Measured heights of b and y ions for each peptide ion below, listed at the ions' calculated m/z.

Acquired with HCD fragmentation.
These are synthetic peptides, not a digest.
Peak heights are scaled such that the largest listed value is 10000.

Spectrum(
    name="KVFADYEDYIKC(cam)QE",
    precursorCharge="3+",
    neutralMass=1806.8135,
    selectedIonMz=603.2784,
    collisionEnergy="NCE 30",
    m_z=np.array([148.060,228.171,276.119,339.168,375.239,420.700,436.150,446.276,484.722,561.303,564.245,566.253,677.329,724.366,766.858,830.887,840.392,853.409,955.419,968.436,1131.499,1244.583]),
    ab=np.array([4600,1000,500,1000,1700,800,2500,1300,700,8101,9800,400,6602,7998,1700,900,2800,3000,2700,10000,3501,1000]),
    annotation=["y1","b2","y2","y5^2+","b3","y6^2+","y3","b4","b8^2+","b5","y4","b9^2+","y5","b6","b12^2+","b13^2+","y6","b7","y7","b8","b9","b10"]
)

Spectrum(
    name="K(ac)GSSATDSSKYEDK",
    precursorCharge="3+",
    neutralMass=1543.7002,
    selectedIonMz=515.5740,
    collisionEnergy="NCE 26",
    m_z=np.array([147.113,228.134,262.140,315.166,341.674,385.190,391.182,402.198,428.706,473.235,486.219,496.238,536.743,554.246,572.262,574.283,577.770,615.778,642.291,659.294,682.341,687.805,689.310,699.805,769.373,776.342,856.405,971.432,991.469,1072.479,1143.516]),
    ab=np.array([1400,2300,3101,1100,200,400,300,300,2600,800,700,200,1100,1300,1500,200,300,2700,1400,6299,500,10000,1000,1500,700,100,700,800,200,600,100]),
    annotation=["y1","b2","y2","b3","y5^2+","y6^2+","y3","b4","y7^2+","b5","y8^2+","b10^2+","y9^2+","y4","y10^2+","b6","b11^2+","y11^2+","b12^2+","y12^2+","y5","y13^2+","b7","b13^2+","y6","b8","y7","y8","b10","y9","y10"]
)

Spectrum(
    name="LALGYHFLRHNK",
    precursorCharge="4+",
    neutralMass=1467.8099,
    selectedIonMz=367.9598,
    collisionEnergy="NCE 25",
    m_z=np.array([147.113,185.128,261.156,372.202,391.209,398.215,407.738,428.904,452.583,476.267,554.316,557.799,586.310,642.852,667.400,814.468]),
    ab=np.array([200,1200,300,200,700,200,400,2500,600,2000,300,900,10000,1300,400,800]),
    annotation=["y1","b2","y2","y8^3+","y9^3+","y3","y6^2+","y10^3+","y11^3+","y7^2+","y4","y8^2+","y9^2+","y10^2+","y5","y6"]
)

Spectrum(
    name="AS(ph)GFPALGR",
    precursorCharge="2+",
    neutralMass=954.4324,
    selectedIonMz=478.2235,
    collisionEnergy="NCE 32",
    m_z=np.array([175.119,232.140,239.043,257.161,296.064,330.695,345.224,416.262,513.314,660.383,717.404]),
    ab=np.array([300,400,200,4299,100,200,500,1100,10000,500,600]),
    annotation=["y1","y2","b2","y5^2+","b3","y6^2+","y3","y4","y5","y6","y7"]
)

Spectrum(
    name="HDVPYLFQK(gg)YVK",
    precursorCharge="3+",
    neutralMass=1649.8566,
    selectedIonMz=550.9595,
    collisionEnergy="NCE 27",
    m_z=np.array([147.113,225.111,246.181,253.093,306.642,326.195,352.162,363.184,390.224,409.245,436.719,449.214,463.758,520.300,612.278,621.817,650.358,651.382,725.362,752.883,779.441,872.430,926.509,1000.489,1039.594,1202.657]),
    ab=np.array([1899,300,700,900,200,100,3501,700,500,1300,200,2200,2600,400,10000,300,400,4199,7598,100,5098,1500,7202,600,1100,100]),
    annotation=["y1","b4^2+","y2","b2","b5^2+","y4^2+","b3","b6^2+","y5^2+","y3","b7^2+","b4","y6^2+","y7^2+","b5","b9^2+","y9^2+","y4","b6","b11^2+","y5","b7","y6","b8","y7","y8"]
)

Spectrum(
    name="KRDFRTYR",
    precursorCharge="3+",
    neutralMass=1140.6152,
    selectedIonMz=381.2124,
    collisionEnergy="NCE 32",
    m_z=np.array([175.119,285.203,298.169,338.182,352.204,371.703,400.230,429.217,439.230,484.259]),
    ab=np.array([800,400,200,500,100,10000,2500,500,1300,100]),
    annotation=["y1","b2","y4^2+","y2","b5^2+","y5^2+","b3","y6^2+","y3","b7^2+"]
)

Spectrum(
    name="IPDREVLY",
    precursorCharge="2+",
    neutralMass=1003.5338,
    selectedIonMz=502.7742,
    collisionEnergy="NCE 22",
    m_z=np.array([182.081,211.144,295.165,355.695,412.237,446.232,611.315,710.383,794.404,823.467,891.457]),
    ab=np.array([6602,400,2400,2300,3501,10000,200,4199,1000,4199,4099]),
    annotation=["y1","b2","y2","b6^2+","b7^2+","y7^2+","b5","b6","y6","b7","y7"]
)

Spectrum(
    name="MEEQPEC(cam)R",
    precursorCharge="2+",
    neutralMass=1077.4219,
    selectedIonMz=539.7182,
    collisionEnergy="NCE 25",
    m_z=np.array([175.119,261.090,281.126,335.150,345.155,390.133,409.677,464.192,474.198,518.192,561.245,689.304,818.346,947.389]),
    ab=np.array([300,4600,600,600,100,1899,700,200,300,2100,10000,2400,4800,1400]),
    annotation=["y1","b2","y4^2+","y2","y5^2+","b3","y6^2+","y3","y7^2+","b4","y4","y5","y6","y7"]
)

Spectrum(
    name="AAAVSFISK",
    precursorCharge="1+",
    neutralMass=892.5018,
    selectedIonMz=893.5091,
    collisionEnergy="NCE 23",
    m_z=np.array([214.119,313.187,347.229,400.219,494.297,547.287,581.329,660.372,680.398,747.404,751.435]),
    ab=np.array([800,1700,3701,1300,3701,8501,7002,10000,2000,3201,2000]),
    annotation=["b3","b4","y3","b5","y4","b6","y5","b7","y6","b8","y7"]
)